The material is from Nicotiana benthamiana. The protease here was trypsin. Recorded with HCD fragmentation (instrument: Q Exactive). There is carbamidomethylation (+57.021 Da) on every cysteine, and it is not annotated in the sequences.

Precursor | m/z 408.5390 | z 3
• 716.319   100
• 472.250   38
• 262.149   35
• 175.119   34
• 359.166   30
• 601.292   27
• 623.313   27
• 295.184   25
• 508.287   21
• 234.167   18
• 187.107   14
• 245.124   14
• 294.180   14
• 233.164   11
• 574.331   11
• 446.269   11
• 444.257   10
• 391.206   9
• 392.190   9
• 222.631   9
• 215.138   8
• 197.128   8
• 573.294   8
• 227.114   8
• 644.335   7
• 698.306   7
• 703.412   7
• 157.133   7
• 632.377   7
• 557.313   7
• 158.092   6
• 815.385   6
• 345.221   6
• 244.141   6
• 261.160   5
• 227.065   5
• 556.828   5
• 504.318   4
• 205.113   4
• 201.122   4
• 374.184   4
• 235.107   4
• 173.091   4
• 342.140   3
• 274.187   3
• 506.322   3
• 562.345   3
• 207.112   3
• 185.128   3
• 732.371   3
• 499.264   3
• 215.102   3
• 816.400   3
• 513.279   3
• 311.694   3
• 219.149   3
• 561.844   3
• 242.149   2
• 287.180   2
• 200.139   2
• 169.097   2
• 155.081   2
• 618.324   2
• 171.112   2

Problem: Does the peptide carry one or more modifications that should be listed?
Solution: Modifications to report: none.

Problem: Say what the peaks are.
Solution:
175.119: y1+
262.149: y2+
205.113: y3++
508.287: y4+
623.313: y5+
244.141: b2+
359.166: b3+
472.250: b4+
601.292: b5+
716.319: b6+
815.385: b7+
158.092: y1-NH3+
245.124: y2-NH3+
391.206: y3-H2O+
392.190: y3-NH3+
227.114: b2-NH3+
342.140: b3-NH3+
698.306: b6-H2O+
444.257: a4+
573.294: a5+
187.107: internal DV-CO
207.112: internal FS-CO
215.102: internal DV
235.107: internal FS

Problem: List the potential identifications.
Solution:
1. SRDLEDVFSR [firm, 99%]

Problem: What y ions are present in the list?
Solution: y1, y2, y3, y4 and y5.

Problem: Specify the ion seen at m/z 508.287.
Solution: The m/z 508.287 peak is y4+, meaning the last 4 residues (VFSR), charge 1+.